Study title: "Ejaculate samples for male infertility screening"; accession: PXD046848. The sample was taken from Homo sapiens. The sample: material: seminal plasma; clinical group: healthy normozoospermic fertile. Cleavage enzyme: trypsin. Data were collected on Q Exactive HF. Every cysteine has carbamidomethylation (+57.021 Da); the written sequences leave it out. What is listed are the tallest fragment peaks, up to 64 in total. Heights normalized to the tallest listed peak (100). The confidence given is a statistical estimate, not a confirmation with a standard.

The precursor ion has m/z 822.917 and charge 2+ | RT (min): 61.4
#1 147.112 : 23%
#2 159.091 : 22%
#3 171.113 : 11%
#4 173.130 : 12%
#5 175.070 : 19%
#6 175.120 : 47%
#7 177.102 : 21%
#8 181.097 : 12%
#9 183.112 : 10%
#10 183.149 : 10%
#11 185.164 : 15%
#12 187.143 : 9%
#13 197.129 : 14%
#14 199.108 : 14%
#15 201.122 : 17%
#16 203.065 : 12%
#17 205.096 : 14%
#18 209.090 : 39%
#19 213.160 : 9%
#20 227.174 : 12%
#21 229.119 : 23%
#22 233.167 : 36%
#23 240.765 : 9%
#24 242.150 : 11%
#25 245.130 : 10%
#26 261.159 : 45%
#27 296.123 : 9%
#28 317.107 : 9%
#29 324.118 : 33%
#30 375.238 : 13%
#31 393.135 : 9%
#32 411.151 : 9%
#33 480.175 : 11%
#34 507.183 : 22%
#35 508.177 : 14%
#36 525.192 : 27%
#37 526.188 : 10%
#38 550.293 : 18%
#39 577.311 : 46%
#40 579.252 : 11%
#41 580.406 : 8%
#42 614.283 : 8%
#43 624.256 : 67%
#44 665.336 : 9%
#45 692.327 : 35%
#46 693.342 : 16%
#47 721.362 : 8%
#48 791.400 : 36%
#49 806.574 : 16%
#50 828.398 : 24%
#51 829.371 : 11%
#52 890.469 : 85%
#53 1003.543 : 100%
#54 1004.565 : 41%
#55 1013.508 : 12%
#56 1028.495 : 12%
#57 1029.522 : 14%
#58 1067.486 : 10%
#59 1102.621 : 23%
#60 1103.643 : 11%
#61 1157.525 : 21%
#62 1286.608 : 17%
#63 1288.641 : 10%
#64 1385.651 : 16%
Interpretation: EPDSNVIVVDW[Oxidation]LSR (0.90)
Modified residues: oxidation on W11 | Monoisotopic mass: 1643.8155 Da | Explained intensity: 52% | Backbone bonds with an ion: 8 of 13 | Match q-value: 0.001 | Protein match: Lipoprotein lipase (LPL, P06858) | Protein positions: 103-116 | Neutral mass: 1643.819 Da
Fragment assignments: immonium W at 159.091, internal DS-CO at 175.070, y1 at 175.120, internal LS-H2O at 183.112, internal VI-CO at 185.164, a2 at 199.108, internal LS at 201.122, internal DS at 203.065, b2-H2O at 209.090, internal VI at 213.160, internal DSN at 317.107, b3-H2O at 324.118, y3 at 375.238, b4-H2O at 411.151, b5-H2O at 525.192, b5-NH3 at 526.188, y4 at 577.311, b6-H2O at 624.256, y5 at 692.327, y6 at 791.400, y7 at 890.469, y8 at 1003.543, y9 at 1102.621